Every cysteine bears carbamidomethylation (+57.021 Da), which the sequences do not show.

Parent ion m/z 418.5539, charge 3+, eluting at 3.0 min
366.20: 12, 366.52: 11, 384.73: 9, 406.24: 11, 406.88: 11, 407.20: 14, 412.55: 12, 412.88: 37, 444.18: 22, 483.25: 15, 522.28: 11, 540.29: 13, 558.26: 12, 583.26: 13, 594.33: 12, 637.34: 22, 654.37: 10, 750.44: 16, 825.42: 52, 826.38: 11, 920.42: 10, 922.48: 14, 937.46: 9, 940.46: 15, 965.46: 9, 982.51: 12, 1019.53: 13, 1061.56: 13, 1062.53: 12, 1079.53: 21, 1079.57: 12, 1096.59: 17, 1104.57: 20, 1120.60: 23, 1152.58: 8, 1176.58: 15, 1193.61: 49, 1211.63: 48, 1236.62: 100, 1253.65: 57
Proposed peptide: DRGDRPERPR (0.99)
Mods: none; Calculated monoisotopic mass: 1252.6385 Da; Mass error: +1.1 ppm; Matched intensity: 35%; Cleavages seen: 5 of 9; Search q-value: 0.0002; Species: Caulobacter vibrioides; Precursor neutral mass: 1252.640 Da
Interpreted peaks: 412.55 precursor-H2O 3+, 412.88 precursor-NH3 3+, 444.18 b4, 483.25 y8-NH3 2+, 540.29 y4-NH3, 583.26 b5-NH3, 637.34 y5-NH3, 654.37 y5, 826.38 b7, 965.46 b8-NH3, 982.51 y8, 1079.53 b9, 1120.60 y9-H2O, 1253.65 precursor

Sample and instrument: Sample organism: Caulobacter vibrioides NA1000. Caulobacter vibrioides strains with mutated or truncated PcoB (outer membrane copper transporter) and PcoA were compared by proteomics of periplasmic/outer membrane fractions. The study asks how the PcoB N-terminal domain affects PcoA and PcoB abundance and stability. The sample: strain: NA1000; medium: PYE. Enzyme: trypsin. These spectra were measured on timsTOF Pro.